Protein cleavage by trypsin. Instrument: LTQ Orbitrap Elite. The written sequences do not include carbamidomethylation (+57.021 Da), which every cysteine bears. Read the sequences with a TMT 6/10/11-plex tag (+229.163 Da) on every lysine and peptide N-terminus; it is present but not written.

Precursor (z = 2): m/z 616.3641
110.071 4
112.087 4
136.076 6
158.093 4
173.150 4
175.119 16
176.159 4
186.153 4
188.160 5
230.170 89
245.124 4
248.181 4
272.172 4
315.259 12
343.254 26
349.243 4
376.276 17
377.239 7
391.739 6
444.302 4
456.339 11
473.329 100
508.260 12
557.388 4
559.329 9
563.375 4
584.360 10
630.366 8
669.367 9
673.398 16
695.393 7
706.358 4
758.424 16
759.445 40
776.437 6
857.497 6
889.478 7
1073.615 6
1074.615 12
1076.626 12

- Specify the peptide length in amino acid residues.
  It has 9 residues.

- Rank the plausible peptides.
  LTDAQVLSR, 0.99

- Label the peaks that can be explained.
  112.087 = R-17 immonium; 158.093 = y1-17; 175.119 = y1; 230.170 = intact tag; 245.124 = y2-17; 315.259 = a1; 343.254 = b1; 444.302 = b2; 559.329 = b3; 630.366 = b4; 673.398 = y6; 758.424 = b5; 857.497 = b6; 889.478 = y8

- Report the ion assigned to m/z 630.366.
  m/z 630.366 = b4; the first 4 residues (LTDA), charge 1+.